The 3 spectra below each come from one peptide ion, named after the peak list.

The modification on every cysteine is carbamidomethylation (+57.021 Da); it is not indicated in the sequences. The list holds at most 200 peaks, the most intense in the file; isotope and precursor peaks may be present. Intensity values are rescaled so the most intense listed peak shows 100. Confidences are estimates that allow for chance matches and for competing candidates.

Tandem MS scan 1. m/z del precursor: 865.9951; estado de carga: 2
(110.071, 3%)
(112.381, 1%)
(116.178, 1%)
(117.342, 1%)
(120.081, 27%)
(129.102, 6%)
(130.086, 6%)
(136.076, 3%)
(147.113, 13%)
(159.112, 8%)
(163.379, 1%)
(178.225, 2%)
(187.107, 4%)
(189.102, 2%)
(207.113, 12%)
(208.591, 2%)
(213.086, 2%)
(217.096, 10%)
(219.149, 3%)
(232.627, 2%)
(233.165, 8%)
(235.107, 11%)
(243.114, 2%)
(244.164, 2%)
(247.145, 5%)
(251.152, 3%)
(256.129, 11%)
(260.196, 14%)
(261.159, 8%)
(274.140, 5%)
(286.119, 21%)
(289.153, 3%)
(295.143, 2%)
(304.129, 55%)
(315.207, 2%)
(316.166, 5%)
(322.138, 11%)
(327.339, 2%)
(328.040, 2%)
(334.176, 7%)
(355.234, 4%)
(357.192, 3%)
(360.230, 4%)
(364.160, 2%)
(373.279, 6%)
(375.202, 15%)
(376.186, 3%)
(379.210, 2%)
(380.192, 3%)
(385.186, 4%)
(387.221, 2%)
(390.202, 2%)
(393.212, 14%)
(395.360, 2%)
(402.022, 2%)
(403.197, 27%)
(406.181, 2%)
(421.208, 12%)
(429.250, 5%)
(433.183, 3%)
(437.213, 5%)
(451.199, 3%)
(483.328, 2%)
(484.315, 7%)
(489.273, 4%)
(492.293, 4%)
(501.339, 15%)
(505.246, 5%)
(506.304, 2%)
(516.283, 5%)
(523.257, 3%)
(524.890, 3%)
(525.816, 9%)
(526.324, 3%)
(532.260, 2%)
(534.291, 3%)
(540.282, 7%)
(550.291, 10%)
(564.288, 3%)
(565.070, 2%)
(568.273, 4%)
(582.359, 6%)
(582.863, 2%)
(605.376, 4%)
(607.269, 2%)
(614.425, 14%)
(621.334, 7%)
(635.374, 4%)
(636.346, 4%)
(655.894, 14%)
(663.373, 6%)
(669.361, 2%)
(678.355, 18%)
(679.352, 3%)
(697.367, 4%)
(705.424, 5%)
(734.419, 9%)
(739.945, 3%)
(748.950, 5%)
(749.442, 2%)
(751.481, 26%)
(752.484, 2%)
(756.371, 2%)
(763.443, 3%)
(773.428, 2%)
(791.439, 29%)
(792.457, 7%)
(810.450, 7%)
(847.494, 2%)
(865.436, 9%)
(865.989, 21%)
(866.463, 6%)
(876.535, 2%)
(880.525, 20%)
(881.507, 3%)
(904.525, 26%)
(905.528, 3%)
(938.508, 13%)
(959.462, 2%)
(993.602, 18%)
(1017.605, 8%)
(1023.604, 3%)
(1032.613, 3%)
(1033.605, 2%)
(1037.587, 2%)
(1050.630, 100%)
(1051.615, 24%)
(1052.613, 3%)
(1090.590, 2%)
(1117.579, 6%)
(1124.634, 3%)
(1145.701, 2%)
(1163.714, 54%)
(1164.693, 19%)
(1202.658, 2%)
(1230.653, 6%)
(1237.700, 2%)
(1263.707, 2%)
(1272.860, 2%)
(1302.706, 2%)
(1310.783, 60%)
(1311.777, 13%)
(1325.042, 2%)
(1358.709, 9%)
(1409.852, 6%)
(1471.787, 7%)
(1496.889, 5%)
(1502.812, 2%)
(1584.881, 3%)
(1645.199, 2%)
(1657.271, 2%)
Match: FSSVFLGLEHLQLLK, 99%
Labelled peaks: 147.113 y1, 260.196 y2, 373.279 y3, 501.339 y4, 614.425 y5, 751.481 y6, 880.525 y7, 993.602 y8, 1050.630 y9, 525.816 y9^2+, 1163.714 y10, 582.359 y10^2+, 1310.783 y11, 655.894 y11^2+, 1409.852 y12, 705.424 y12^2+, 1496.889 y13, 748.950 y13^2+, 792.457 y14^2+, 235.107 b2, 322.138 b3, 421.208 b4, 568.273 b5, 1117.579 b10, 1230.653 b11, 1358.709 b12, 1471.787 b13, 1584.881 b14, 129.102 y1-H2O, 130.086 y1-NH3, 483.328 y4-H2O, 484.315 y4-NH3, 1032.613 y9-H2O, 1145.701 y10-H2O, 739.945 y13-H2O^2+, 217.096 b2-H2O, 304.129 b3-H2O, 403.197 b4-H2O, 207.113 a2, 393.212 a4, 540.282 a5, 1202.658 a11, 865.989 p^2+, 159.112 SV-CO internal, 187.107 SV internal, 219.149 VF-CO internal, 233.165 FL-CO internal, 247.145 VF internal, 251.152 HL internal, 256.129 SSV-H2O internal, 261.159 FL internal, 274.140 SSV internal, 316.166 SVF-H2O internal, 334.176 SVF internal, 355.234 LQL internal, 360.230 VFL internal, 379.210 HLQ internal, 380.192 LEH internal, 437.213 GLEH internal, 492.293 HLQL internal, 110.071 imm. H, 120.081 imm. F, 582.863 y10^2+ 13C, 752.484 y6 13C, 1311.777 y11 13C

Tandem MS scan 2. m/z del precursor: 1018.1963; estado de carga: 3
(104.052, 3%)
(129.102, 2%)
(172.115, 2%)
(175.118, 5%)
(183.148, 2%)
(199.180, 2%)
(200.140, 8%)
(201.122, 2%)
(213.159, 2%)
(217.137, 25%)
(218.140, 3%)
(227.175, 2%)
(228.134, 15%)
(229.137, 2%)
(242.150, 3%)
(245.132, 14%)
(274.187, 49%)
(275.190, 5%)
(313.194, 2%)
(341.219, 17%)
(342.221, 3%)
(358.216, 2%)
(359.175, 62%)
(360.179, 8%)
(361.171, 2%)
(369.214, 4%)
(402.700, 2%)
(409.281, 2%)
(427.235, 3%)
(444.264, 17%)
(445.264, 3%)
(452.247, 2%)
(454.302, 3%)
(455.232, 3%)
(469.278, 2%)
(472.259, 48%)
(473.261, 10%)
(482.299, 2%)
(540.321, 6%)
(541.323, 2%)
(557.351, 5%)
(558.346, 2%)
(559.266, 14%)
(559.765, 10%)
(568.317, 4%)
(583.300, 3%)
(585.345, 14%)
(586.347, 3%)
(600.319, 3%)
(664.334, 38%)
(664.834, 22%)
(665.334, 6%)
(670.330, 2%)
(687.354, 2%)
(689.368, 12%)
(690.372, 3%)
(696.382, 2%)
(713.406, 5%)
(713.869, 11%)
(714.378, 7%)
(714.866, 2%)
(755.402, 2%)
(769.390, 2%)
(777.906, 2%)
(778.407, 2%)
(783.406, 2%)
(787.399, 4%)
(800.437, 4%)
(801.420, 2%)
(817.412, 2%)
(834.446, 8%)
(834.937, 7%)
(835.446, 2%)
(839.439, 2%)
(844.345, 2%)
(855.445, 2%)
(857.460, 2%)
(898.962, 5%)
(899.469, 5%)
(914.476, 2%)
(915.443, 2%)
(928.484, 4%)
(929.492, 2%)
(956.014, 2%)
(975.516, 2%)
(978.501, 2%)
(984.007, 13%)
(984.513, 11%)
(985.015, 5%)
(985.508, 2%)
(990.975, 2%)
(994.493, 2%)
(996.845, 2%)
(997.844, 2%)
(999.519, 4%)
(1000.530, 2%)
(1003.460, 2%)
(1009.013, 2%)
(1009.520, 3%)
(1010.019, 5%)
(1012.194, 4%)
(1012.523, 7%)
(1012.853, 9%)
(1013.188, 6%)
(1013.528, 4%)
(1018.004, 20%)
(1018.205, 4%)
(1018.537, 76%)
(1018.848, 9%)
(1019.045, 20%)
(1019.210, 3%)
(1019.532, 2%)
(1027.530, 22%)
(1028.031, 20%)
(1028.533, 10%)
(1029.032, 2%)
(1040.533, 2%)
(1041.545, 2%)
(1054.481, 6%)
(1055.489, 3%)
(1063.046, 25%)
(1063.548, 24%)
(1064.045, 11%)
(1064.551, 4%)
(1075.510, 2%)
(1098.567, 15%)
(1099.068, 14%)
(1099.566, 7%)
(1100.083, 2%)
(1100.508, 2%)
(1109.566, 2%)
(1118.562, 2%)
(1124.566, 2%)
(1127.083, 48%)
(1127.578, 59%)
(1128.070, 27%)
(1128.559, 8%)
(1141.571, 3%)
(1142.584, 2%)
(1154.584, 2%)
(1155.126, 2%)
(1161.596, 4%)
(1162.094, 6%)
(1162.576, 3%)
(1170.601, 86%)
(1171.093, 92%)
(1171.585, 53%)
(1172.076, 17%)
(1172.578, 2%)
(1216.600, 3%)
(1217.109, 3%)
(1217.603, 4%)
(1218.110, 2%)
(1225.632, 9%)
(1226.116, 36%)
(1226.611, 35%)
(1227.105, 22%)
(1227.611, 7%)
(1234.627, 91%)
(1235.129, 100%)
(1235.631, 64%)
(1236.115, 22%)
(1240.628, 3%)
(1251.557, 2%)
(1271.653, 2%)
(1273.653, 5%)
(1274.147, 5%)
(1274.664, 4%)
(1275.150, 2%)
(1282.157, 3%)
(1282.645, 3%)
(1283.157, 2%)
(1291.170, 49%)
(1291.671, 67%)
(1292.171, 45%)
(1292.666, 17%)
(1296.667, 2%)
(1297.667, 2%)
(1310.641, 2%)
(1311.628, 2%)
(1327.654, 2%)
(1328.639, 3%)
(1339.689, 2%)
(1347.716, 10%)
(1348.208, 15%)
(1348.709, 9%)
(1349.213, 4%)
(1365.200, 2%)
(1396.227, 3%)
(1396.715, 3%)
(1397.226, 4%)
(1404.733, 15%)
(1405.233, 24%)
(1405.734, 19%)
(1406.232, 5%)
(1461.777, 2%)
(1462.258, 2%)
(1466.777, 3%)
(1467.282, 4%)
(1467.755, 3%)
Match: MINLLQSGAASGLELQVPLPSEDSRGDVR, 99%
Labelled peaks: 175.118 y1, 274.187 y2, 689.368 y6, 402.700 y7^2+, 559.266 y10^2+, 1327.654 y12, 664.334 y12^2+, 713.869 y13^2+, 777.906 y14^2+, 834.446 y15^2+, 898.962 y16^2+, 984.007 y18^2+, 1027.530 y19^2+, 1063.046 y20^2+, 1098.567 y21^2+, 1127.083 y22^2+, 1170.601 y23^2+, 1234.627 y24^2+, 1291.170 y25^2+, 1347.716 y26^2+, 1404.733 y27^2+, 245.132 b2, 359.175 b3, 472.259 b4, 585.345 b5, 713.406 b6, 800.437 b7, 857.460 b8, 928.484 b9, 999.519 b10, 915.443 y8-H2O, 1003.460 y9-NH3, 1100.508 y10-NH3, 1310.641 y12-NH3, 769.390 y14-NH3^2+, 975.516 y18-NH3^2+, 1118.562 y22-NH3^2+, 1161.596 y23-H2O^2+, 1225.632 y24-H2O^2+, 1226.116 y24-NH3^2+, 1282.157 y25-H2O^2+, 1396.227 y27-NH3^2+, 455.232 b4-NH3, 568.317 b5-NH3, 696.382 b6-NH3, 783.406 b7-NH3, 839.439 b8-H2O, 217.137 a2, 444.264 a4, 557.351 a5, 1012.194 p-H2O^3+, 199.180 LL-CO internal, 200.140 IN-CO internal, 227.175 LL internal, 228.134 IN internal, 242.150 LQ internal, 341.219 INL internal, 454.302 INLL internal, 469.278 NLLQ internal, 104.052 imm. M, 218.140 a2 13C, 229.137 IN internal 13C, 275.190 y2 13C, 342.221 INL internal 13C, 360.179 b3 13C, 445.264 a4 13C, 473.261 b4 13C, 559.765 y10^2+ 13C, 586.347 b5 13C, 664.834 y12^2+ 13C, 665.334 y12^2+ 13C2, 690.372 y6 13C, 778.407 y14^2+ 13C, 899.469 y16^2+ 13C, 929.492 b9 13C, 984.513 y18^2+ 13C, 985.015 y18^2+ 13C2, 1000.530 b10 13C, 1012.523 p-H2O^3+ 13C, 1012.853 p-H2O^3+ 13C2, 1013.188 p-H2O^3+ 13C3, 1028.031 y19^2+ 13C, 1028.533 y19^2+ 13C2, 1029.032 y19^2+ 13C3, 1063.548 y20^2+ 13C, 1064.045 y20^2+ 13C2, 1064.551 y20^2+ 13C3, 1099.068 y21^2+ 13C, 1099.566 y21^2+ 13C2, 1127.578 y22^2+ 13C, 1128.070 y22^2+ 13C2, 1162.094 y23-H2O^2+ 13C, 1171.093 y23^2+ 13C, 1171.585 y23^2+ 13C2, 1226.611 y24-NH3^2+ 13C, 1227.105 y24-NH3^2+ 13C2, 1227.611 y24-NH3^2+ 13C3, 1235.129 y24^2+ 13C, 1235.631 y24^2+ 13C2, 1291.671 y25^2+ 13C, 1292.171 y25^2+ 13C2, 1292.666 y25^2+ 13C3, 1348.208 y26^2+ 13C, 1348.709 y26^2+ 13C2, 1349.213 y26^2+ 13C3, 1405.233 y27^2+ 13C, 1405.734 y27^2+ 13C2, 1406.232 y27^2+ 13C3

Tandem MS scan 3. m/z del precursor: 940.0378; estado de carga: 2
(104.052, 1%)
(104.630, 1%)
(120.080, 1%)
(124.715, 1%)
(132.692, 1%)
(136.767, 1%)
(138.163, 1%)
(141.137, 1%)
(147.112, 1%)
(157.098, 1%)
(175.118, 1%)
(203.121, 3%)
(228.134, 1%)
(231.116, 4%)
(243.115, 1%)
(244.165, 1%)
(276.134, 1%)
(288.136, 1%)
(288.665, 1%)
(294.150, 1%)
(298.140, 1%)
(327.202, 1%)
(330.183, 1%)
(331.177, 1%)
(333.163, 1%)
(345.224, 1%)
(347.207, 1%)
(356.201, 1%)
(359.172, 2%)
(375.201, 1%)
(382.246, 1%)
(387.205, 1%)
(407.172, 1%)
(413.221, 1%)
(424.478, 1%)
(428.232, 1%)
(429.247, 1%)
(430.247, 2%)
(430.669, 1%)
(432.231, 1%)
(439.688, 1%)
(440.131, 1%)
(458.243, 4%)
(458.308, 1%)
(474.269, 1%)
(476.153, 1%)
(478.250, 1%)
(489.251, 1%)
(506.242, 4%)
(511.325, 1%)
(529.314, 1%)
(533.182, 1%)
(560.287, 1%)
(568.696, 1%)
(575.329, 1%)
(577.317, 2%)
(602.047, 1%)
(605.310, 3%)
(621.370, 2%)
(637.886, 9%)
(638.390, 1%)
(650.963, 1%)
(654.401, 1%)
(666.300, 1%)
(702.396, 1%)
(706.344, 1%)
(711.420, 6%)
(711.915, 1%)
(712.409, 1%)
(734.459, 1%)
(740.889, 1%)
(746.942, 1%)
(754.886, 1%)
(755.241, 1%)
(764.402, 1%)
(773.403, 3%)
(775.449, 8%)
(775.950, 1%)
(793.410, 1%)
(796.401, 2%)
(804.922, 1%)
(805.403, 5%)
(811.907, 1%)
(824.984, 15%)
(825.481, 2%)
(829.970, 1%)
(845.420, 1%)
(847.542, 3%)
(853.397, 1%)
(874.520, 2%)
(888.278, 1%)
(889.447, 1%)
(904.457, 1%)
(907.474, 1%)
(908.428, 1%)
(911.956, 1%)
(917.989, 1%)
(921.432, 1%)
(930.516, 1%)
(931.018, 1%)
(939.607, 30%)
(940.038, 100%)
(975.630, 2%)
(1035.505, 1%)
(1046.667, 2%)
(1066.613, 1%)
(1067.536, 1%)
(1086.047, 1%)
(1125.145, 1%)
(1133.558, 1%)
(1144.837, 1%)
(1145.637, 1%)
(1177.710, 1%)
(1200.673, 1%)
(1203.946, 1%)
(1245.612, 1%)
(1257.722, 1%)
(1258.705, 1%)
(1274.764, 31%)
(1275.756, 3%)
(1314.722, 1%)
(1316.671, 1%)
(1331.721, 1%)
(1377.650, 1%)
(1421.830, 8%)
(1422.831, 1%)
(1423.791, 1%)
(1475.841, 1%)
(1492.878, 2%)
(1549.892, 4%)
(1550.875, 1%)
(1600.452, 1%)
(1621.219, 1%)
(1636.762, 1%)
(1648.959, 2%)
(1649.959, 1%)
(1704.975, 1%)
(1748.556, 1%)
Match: MVVGAFPMAKLLYLGIR, 99%
Labelled peaks: 175.118 y1, 345.224 y3, 458.308 y4, 621.370 y5, 734.459 y6, 847.542 y7, 975.630 y8, 1046.667 y9, 1177.710 y10, 1274.764 y11, 637.886 y11^2+, 1421.830 y12, 711.420 y12^2+, 1492.878 y13, 746.942 y13^2+, 1549.892 y14, 775.449 y14^2+, 1648.959 y15, 824.984 y15^2+, 874.520 y16^2+, 231.116 b2, 330.183 b3, 387.205 b4, 458.243 b5, 605.310 b6, 1258.705 b12, 1704.975 b16, 1475.841 y13-NH3, 203.121 a2, 430.247 a5, 577.317 a6, 940.038 p^2+, 157.098 VG internal, 228.134 VGA internal, 276.134 GAF internal, 327.202 VVGA internal, 331.177 MAK internal, 375.201 VGAF internal, 428.232 PMAK internal, 654.401 PMAKLL internal, 104.052 imm. M, 120.080 imm. F, 638.390 y11^2+ 13C, 711.915 y12^2+ 13C, 775.950 y14^2+ 13C, 825.481 y15^2+ 13C, 1422.831 y12 13C, 1649.959 y15 13C

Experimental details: Fragmentation | HCD. The peptides are synthetic standards.